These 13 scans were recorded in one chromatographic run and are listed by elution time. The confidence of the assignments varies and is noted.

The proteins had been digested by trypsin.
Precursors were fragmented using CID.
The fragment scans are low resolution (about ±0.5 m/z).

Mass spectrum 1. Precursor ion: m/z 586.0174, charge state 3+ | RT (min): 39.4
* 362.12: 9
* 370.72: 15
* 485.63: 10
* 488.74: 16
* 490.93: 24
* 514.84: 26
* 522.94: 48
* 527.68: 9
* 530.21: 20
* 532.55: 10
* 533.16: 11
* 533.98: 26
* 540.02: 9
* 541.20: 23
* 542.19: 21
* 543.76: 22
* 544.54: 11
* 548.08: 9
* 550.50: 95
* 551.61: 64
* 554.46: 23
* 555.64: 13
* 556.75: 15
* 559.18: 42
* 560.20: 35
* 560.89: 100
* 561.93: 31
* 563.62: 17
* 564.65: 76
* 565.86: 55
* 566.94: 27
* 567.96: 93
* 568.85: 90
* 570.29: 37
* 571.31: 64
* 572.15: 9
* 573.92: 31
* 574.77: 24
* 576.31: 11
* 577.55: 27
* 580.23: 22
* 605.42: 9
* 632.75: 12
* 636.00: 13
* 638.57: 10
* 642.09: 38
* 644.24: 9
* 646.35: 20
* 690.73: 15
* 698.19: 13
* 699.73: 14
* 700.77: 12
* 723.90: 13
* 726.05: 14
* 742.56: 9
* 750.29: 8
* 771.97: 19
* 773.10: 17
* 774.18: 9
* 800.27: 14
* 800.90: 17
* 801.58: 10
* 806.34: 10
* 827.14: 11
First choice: (+57.02)-VGFLKPVSPKPTSLTK (prob. 30%); else none of these (prob. 70%)
Fragment annotation: 646.35 y6; 642.09 y12++; 771.97 y14++; 580.23 precursor-H2O+++

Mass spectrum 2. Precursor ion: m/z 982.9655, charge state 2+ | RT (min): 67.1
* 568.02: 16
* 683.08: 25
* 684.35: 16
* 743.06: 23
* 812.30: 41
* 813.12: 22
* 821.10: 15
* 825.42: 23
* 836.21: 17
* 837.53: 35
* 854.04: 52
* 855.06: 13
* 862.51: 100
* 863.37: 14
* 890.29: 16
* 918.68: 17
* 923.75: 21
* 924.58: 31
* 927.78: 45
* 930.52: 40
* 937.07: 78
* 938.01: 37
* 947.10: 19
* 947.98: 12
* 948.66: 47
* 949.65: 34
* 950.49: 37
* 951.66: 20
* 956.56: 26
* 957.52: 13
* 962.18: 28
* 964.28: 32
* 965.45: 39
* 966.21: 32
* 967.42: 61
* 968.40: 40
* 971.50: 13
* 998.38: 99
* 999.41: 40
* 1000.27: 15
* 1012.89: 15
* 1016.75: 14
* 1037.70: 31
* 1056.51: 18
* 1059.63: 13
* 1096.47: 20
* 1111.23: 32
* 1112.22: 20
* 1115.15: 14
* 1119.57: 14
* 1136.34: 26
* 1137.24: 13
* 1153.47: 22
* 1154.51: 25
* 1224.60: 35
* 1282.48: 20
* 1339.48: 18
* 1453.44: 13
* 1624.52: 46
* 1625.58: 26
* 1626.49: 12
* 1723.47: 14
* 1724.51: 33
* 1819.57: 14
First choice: (+57.02)-AIVGNNDLLWEDYEEK (prob. 40%); else none of these (prob. 60%)
Fragment annotation: 568.02 y4; 683.08 y5; 812.30 y6; 998.38 y7; 1111.23 y8; 1224.60 y9; 1339.48 y10; 1453.44 y11; 1624.52 y13; 1723.47 y14; 862.51 y14++; 967.42 b9; 1153.47 b10; 1282.48 b11; 836.21 b8-H2O; 1136.34 b10-NH3; 813.12 y6 iso1; 968.40 b9 iso1; 999.41 y7 iso1; 1112.22 y8 iso1; 1137.24 b10-NH3 iso1; 1625.58 y13 iso1

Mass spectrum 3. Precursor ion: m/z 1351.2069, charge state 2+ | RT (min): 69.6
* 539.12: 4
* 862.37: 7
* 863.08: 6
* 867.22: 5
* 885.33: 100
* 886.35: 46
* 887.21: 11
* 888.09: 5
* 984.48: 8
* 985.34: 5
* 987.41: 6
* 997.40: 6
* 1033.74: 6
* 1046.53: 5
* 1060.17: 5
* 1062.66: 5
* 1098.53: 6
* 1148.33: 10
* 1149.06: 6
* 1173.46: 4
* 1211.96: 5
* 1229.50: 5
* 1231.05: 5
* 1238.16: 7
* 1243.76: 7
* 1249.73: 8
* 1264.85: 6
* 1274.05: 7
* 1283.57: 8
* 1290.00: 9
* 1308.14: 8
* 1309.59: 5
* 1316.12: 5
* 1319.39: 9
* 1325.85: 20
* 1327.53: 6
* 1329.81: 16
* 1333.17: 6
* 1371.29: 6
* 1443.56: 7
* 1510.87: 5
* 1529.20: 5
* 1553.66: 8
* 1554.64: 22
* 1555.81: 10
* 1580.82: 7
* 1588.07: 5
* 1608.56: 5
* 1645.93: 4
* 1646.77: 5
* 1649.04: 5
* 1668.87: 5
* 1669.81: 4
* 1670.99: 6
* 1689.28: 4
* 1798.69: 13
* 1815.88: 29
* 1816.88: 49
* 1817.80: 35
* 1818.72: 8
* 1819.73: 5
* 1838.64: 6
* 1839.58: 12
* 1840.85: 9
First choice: TIYISGQVGLDPSSGQ(+0.98)LVPGGVVEEAK (prob. 30%); else TIYISGQVGLDPSSGQLVPGGVVEEAK isolated at M+1 (prob. 20%); else TIYISGQ(+0.98)VGLDPSSGQLVPGGVVEEAK (prob. 5%); else none of these (prob. 45%)
Fragment annotation (first sequence): 885.33 y9; 984.48 y10; 1283.57 y13; 1554.64 y16; 1062.66 y22++; 862.37 b8; 1816.88 b18; 1798.69 b18-H2O; 886.35 y9 iso1; 985.34 y10 iso1; 1555.81 y16 iso1; 1817.80 b18 iso1

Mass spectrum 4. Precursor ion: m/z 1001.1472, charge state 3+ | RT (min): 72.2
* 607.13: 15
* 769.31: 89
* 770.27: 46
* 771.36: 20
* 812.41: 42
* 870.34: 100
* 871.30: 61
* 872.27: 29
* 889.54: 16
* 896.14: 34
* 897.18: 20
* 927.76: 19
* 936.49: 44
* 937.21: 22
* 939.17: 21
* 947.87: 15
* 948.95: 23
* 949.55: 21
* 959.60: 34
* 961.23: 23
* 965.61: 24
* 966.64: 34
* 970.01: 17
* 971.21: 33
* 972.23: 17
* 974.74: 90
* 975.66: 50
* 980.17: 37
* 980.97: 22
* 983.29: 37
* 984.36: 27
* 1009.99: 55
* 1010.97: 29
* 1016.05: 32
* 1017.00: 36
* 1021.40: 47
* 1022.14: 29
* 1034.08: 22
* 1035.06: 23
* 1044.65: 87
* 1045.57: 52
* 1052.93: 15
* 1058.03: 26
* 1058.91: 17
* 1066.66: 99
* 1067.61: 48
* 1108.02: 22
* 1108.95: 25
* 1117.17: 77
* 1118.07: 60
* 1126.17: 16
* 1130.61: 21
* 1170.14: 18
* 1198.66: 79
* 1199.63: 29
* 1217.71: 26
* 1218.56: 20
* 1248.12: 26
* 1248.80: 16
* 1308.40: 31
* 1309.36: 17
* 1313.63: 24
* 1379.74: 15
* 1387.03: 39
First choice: (+57.02)-ATFMVGSYGPRPEEYEFLTPVEEAPK (prob. 40%); else ATFM(+57.02)VGSYGPRPEEYEFLTPVEEAPK (prob. 15%); else none of these (prob. 45%)
Fragment annotation (first sequence): 769.31 y7; 870.34 y8; 983.29 y9; 1130.61 y10; 889.54 y15++; 1016.05 y17++; 1044.65 y18++; 1126.17 y19++; 1387.03 y24++; 607.13 b5; 971.21 b9; 936.49 b16++; 1009.99 b17++; 1066.66 b18++; 1117.17 b19++; 1379.74 b24++; 1108.02 b19-H2O++; 770.27 y7 iso1; 871.30 y8 iso1; 972.23 b9 iso1; 984.36 y9 iso1

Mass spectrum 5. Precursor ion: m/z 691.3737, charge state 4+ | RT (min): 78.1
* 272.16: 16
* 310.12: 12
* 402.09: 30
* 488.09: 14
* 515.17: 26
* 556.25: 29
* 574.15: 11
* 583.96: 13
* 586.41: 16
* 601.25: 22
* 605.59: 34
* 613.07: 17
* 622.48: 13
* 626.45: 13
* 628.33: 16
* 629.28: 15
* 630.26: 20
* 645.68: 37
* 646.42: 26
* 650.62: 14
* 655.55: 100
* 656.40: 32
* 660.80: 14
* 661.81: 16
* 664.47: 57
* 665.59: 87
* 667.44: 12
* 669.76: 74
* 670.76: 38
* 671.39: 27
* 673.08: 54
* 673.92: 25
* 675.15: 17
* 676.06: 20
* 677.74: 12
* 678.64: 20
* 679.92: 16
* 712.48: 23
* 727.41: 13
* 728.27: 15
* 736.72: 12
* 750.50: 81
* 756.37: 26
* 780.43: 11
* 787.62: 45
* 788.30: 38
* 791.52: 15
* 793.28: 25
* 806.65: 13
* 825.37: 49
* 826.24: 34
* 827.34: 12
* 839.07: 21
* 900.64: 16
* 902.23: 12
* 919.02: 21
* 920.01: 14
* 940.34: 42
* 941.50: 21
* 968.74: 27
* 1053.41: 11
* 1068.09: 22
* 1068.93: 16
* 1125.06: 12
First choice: not identified

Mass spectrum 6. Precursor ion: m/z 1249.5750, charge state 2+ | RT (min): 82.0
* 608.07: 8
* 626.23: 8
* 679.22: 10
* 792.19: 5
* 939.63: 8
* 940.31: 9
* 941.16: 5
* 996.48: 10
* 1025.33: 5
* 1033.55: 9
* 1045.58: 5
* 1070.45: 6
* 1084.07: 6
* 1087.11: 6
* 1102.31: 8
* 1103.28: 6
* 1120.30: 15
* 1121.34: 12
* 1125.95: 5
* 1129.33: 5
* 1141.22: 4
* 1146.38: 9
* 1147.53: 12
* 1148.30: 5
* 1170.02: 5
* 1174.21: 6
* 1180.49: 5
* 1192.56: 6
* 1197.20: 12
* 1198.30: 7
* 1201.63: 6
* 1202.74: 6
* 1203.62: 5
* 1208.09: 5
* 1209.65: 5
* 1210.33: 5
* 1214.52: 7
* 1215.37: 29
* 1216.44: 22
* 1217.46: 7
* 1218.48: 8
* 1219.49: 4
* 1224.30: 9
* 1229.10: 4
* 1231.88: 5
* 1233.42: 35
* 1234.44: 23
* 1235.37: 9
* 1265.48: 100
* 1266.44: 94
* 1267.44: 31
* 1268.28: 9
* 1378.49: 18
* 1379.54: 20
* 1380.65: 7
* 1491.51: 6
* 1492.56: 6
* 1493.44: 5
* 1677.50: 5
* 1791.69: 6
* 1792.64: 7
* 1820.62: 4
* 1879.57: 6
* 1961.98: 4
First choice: DDEFLSN(+0.98)GQLLPDNFIAAC(+57.02)TEK (prob. 75%); else DDEFLSNGQ(+0.98)LLPDNFIAAC(+57.02)TEK (prob. 15%)
Fragment annotation (first sequence): 608.07 y5; 679.22 y6; 792.19 y7; 1265.48 y11; 1378.49 y12; 1491.51 y13; 940.31 y17++; 996.48 y18++; 1120.30 b10; 1233.42 b11; 1961.98 b18; 1102.31 b10-H2O; 1215.37 b11-H2O; 1121.34 b10 iso1; 1234.44 b11 iso1; 1266.44 y11 iso1; 1492.56 y13 iso1

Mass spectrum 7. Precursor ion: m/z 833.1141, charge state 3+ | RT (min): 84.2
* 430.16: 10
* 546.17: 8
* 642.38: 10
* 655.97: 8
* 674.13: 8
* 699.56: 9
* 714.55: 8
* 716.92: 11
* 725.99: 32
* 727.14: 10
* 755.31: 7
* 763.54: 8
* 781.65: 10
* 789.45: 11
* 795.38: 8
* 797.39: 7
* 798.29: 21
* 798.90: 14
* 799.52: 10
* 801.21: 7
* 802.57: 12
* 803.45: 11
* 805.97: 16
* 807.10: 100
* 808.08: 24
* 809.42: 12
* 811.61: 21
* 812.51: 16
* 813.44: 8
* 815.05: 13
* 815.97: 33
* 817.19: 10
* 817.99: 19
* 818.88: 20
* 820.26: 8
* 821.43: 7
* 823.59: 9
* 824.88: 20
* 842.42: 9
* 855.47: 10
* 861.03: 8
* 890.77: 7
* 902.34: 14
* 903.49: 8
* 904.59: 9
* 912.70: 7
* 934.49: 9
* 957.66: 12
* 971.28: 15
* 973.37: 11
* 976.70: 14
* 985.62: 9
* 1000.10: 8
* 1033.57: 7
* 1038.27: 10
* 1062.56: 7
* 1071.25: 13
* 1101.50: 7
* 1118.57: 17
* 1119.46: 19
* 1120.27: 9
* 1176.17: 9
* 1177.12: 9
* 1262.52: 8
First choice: RASELAVSEVAGLLQADLQN(+0.98)GLNK (prob. 40%); else RASELAVSEVAGLLQADLQNGLN(+0.98)K (prob. 30%); else none of these (prob. 30%)
Fragment annotation (first sequence): 546.17 y5; 902.34 y8; 973.37 y9; 1101.50 y10; 842.42 y16++; 971.28 y19++; 642.38 b13++; 798.90 b16++; 912.70 b18++; 976.70 b19++; 1062.56 b21++; 1119.46 b22++; 1176.17 b23++; 797.39 b8-NH3; 903.49 y8 iso1

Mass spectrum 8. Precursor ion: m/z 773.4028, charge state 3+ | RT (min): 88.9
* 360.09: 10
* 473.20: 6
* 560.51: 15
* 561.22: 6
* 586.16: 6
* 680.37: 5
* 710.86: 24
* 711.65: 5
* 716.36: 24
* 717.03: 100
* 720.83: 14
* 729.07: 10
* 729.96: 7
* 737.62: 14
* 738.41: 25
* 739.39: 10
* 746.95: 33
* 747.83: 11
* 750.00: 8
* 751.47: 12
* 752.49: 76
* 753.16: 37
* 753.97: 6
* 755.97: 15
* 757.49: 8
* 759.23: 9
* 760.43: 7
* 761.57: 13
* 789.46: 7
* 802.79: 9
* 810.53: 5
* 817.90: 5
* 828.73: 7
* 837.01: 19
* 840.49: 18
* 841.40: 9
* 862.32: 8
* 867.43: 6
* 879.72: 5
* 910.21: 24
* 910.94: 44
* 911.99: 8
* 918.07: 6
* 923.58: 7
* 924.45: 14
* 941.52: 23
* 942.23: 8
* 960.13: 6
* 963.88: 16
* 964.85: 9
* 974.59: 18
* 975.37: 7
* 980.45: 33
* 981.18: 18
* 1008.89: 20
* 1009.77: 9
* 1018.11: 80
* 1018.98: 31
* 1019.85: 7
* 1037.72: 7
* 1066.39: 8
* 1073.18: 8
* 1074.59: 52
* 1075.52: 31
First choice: AVLSQFQADLD(+57.02)NLEKEITAR (prob. 20%); else AVLSQFQAD(+57.02)LDNLEKEITAR (prob. 10%); else AVLSQFQADLDNLE(+57.02)KEITAR (prob. 5%); else none of these (prob. 65%)
Fragment annotation (first sequence): 737.62 y12++; 837.01 y14++; 910.94 y15++; 974.59 y16++; 1018.11 y17++; 1074.59 y18++; 717.03 y18+++; 750.00 y19+++; 941.52 y8-H2O

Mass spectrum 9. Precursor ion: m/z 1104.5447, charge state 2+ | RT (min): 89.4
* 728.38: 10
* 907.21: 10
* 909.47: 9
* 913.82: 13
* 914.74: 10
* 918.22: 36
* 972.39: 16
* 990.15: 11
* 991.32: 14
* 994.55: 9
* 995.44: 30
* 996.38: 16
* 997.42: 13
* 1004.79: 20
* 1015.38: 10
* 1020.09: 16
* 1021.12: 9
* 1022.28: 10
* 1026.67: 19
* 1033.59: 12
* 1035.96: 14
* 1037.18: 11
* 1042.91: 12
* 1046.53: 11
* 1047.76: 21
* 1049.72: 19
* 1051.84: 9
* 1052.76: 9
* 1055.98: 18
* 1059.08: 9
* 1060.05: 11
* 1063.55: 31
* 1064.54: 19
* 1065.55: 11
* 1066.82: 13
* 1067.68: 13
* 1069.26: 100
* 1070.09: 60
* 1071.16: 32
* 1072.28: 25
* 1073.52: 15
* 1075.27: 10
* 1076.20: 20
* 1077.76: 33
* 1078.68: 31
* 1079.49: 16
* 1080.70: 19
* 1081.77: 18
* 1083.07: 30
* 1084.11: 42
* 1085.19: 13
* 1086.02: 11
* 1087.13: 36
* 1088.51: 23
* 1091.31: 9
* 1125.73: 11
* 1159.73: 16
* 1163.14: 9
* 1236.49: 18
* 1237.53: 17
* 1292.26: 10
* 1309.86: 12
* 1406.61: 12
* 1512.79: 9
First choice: unassigned

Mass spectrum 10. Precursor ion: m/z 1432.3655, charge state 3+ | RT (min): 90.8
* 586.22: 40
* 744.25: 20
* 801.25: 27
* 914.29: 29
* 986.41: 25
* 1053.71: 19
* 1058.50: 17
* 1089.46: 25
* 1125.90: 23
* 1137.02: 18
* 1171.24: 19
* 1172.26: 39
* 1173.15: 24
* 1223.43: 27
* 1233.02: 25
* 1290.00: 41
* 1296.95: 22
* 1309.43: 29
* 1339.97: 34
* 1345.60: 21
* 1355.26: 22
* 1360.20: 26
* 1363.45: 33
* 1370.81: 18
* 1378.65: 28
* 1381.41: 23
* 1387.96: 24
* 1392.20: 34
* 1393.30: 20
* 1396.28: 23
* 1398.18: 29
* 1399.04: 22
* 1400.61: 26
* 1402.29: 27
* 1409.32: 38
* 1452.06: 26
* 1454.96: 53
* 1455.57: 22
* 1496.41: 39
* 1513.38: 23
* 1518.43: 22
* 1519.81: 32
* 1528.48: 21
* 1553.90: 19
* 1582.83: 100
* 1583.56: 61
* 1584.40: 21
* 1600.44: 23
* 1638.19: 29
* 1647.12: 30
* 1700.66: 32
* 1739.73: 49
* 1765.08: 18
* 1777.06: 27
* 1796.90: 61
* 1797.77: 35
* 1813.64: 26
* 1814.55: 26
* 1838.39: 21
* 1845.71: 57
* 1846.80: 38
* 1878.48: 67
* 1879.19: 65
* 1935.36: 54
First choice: not identified

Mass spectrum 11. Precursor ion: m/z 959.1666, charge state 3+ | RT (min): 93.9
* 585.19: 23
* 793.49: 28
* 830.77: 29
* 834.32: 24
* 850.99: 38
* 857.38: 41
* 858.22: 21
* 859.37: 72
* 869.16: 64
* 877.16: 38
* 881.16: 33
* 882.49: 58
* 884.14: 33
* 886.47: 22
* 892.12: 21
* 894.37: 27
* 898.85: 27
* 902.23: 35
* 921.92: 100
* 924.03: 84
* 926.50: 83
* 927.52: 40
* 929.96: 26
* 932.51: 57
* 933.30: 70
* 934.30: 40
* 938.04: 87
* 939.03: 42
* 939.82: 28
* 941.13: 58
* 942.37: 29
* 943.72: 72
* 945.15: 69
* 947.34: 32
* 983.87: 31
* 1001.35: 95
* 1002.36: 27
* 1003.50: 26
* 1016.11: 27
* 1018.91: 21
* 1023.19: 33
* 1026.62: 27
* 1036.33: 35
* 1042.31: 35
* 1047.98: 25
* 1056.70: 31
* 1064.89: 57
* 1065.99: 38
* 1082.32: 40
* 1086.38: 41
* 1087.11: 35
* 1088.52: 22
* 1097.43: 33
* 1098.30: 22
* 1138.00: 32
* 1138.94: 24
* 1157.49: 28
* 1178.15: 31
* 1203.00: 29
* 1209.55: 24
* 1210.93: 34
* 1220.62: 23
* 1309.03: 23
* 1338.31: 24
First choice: (+57.02)-NLEVLNFFNNQIEELPTQISSLQK (prob. 25%); else NLEVLNFFNNQIE(+57.02)ELPTQISSLQK (prob. 5%); else NLEVLNFFNNQIEE(+57.02)LPTQISSLQK (prob. 5%); else none of these (prob. 65%)
Fragment annotation (first sequence): 1001.35 y9; 921.92 y16++; 938.04 b15++; 1157.49 b19++; 886.47 y8-H2O; 1002.36 y9 iso1

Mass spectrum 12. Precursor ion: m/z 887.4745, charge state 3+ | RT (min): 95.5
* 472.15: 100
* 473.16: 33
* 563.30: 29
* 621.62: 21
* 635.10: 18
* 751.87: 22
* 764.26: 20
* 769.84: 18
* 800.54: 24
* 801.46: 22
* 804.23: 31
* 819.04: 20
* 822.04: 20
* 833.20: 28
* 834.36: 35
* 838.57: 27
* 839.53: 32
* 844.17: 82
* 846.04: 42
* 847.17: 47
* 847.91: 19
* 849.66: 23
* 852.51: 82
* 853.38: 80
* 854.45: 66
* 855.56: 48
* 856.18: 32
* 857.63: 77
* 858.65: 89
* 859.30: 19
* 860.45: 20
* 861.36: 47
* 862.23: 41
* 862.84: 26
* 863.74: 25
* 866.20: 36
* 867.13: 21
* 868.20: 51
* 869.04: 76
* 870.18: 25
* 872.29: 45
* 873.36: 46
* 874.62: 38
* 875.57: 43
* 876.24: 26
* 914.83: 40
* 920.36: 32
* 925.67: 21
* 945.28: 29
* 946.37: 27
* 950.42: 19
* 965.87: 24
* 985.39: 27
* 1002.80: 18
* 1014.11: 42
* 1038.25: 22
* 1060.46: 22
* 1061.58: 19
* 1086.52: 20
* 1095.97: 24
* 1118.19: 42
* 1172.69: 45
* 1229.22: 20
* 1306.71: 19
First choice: LAYVAAGDLAPINAFIGGLAAQEVM(+57.02)K (prob. 20%); else LAYVAAGDLAPINAFIGGLAAQE(+57.02)VMK (prob. 15%); else none of these (prob. 65%)
Fragment annotation (first sequence): 563.30 y4; 833.20 y7; 1060.46 y10; 858.65 y16++; 874.62 b9; 914.83 b19++; 950.42 y18++ or b20++; 985.39 b21++ or y9-H2O; 1061.58 y10 iso1

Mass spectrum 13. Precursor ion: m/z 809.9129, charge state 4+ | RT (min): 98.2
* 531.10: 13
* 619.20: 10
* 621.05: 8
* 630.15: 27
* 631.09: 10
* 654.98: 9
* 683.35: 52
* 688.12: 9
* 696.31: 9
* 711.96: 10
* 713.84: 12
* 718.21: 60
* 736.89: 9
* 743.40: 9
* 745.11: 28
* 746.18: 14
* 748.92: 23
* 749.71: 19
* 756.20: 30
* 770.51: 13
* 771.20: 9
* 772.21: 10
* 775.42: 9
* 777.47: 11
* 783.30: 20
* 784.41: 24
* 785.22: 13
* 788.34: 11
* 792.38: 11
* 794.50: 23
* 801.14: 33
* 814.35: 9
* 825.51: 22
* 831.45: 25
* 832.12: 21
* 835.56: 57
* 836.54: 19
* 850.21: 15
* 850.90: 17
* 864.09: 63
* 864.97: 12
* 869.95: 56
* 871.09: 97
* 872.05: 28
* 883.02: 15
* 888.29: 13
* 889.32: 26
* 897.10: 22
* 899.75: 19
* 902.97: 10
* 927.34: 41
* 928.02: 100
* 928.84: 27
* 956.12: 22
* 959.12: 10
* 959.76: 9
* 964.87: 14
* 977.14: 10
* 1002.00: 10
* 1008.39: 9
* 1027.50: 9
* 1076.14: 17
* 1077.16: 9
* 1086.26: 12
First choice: (+57.02)-GTEWVDPEDPTVIAENELLGAAAAIEAAAKK (prob. 60%); else GTE(+57.02)WVDPEDPTVIAENELLGAAAAIEAAAKK (prob. 5%); else none of these (prob. 35%)
Fragment annotation (first sequence): 801.14 y8; 713.84 y15++; 835.56 y17++; 871.09 y18++; 928.02 y19++; 977.14 y20++; 1027.50 y21++; 1076.14 y22++; 869.95 y26+++; 531.10 b4; 630.15 b5; 745.11 b6; 1086.26 b9; 631.09 b5 iso1; 746.18 b6 iso1